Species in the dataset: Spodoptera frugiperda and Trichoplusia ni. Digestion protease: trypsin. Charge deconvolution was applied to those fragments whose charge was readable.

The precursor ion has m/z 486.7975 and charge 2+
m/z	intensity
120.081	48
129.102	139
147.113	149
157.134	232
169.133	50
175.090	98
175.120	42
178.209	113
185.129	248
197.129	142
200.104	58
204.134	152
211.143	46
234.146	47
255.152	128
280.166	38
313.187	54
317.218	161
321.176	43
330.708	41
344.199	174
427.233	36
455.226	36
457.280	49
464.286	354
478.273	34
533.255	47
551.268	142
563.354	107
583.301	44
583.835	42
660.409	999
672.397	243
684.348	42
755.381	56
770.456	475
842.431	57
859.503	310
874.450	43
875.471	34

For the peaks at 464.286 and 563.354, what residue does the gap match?
Subtraction gives 99.068, which matches the residue mass of valine (V) (99.068).

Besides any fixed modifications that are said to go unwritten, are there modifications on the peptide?
No, none.

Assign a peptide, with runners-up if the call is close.
IAQPVFLGK
Reliability: 99%

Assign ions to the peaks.
120.081: Imm-F, 129.102: y1-H2O, 147.113: y1, 157.134: a2, 169.133: internal-PV-CO, 185.129: b2, 197.129: internal-PV, 200.104: internal-AQ, 204.134: y2, 313.187: b3, 317.218: y3, 330.708: y6++, 344.199: internal-PVF, 457.280: internal-PVFL, 464.286: y4, 563.354: y5, 660.409: y6, 859.503: y8

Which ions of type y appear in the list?
y1, y2, y3, y4, y5, y6 and y8.

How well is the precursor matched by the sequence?
The calculated value is m/z 486.7975, and the resulting error is 0.0 ppm.